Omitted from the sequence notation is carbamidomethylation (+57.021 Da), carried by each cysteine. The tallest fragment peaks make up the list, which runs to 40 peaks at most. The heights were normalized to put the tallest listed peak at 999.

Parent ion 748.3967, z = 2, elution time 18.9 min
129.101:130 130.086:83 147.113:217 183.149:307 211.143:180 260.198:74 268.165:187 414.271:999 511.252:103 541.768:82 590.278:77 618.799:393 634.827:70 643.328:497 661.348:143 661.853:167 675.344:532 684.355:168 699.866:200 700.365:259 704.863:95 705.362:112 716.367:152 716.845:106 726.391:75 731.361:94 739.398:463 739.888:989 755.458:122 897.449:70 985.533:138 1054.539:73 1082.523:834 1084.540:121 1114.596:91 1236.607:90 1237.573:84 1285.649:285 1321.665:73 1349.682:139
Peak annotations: 147.113 y1 +K; 260.198 y2 +L; 414.271 y4 +PG; 755.458 y7 +RGQ; 985.533 y9 +TE; 1114.596 y10 +E; 1285.649 y12 +GN; 643.328 y12^2+; 699.866 y13^2+ +L; 211.143 b2 +PL; 268.165 b3 +G; 511.252 b5 +NE; 897.449 b8 +TER; 1082.523 b10 +GQ; 541.768 b10^2+; 1236.607 b12 +PG; 618.799 b12^2+; 1349.682 b13 +L; 675.344 b13^2+; 129.101 y1-18; 130.086 y1-17; 634.827 y12-17^2+; 183.149 a2; 739.398 precursor-18^2+; 739.888 precursor-17^2+; 700.365 y13^2+ isotope
Assignment: PLGNETERGQPGLK
Est. probability: 99%
Elemental formula: C63H106N20O22; Precursor error: -0.1 ppm; Explained intensity: 83%; Observed mass: 1494.779 Da; Order not fixed by the main ion series: T6-E7, G9-Q10, P11-G12

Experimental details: Fragmentation by HCD. The sample consists of synthetic peptides.